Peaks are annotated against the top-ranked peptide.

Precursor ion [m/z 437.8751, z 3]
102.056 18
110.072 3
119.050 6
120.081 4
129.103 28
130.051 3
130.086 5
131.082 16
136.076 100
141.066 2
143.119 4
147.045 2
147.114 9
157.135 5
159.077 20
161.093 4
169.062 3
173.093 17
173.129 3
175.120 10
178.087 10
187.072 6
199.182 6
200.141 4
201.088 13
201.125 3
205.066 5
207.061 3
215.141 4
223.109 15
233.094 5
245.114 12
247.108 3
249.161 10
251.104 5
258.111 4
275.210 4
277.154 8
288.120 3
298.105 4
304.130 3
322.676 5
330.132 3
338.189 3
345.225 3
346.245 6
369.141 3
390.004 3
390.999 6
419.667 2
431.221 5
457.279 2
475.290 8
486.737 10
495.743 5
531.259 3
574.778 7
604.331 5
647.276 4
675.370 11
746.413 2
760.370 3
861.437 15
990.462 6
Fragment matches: 102.056 -> immonium E, 129.103 -> y1-18, 130.086 -> y1-17, 131.082 -> SA-28 internal, 136.076 -> immonium Y, 141.066 -> SA-18 internal, 147.114 -> y1, 159.077 -> SA internal, 169.062 -> EG-18 internal, 173.093 -> AE-28 internal, 187.072 -> EG internal, 200.141 -> AK internal, 201.088 -> AE internal, 223.109 -> a2, 233.094 -> b2-18, 251.104 -> b2, 258.111 -> AEG internal, 275.210 -> y2, 288.120 -> SAE internal, 304.130 -> b3-18, 330.132 -> EAE internal, 338.189 -> y6^2+, 346.245 -> y3, 431.221 -> y8^2+, 457.279 -> y4-18, 475.290 -> y4, 486.737 -> y9-18^2+, 495.743 -> y9^2+, 531.259 -> y10^2+, 574.778 -> y11^2+, 604.331 -> y5, 675.370 -> y6, 861.437 -> y8
Likeliest peptide: YSAEGEAEEAKK (prob. 99%)
Molecular formula: C55H86N14O23 | Monoisotopic mass: 1310.5990 Da | Precursor mass error: +3.4 ppm | Intensity explained: 70% | Bonds covered: 10 of 11 | Neutral mass: 1310.603 Da

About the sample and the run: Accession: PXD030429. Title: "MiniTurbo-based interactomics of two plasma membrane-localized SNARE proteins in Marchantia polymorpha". The sample analysed here came from Marchantia polymorpha. The digestion used trypsin. Recorded with HCD fragmentation (instrument: Q Exactive).